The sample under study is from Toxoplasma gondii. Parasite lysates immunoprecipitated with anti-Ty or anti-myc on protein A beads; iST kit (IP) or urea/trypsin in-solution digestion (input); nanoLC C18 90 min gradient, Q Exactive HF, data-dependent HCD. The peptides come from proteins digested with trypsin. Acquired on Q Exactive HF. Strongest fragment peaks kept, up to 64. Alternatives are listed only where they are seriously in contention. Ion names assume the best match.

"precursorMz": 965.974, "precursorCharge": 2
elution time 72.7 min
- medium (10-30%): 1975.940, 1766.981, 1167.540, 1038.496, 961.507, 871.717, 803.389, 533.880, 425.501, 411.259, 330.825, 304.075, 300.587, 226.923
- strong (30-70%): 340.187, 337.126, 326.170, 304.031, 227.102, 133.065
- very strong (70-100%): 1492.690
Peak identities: 1492.690: y14 | 803.389: y15++ +L | 326.170: b3 +VPE | 340.187: PEL internal
Suggested sequence: VPELPEVESFDEVGTGAR
ID confidence: 60%
Also possible: n/a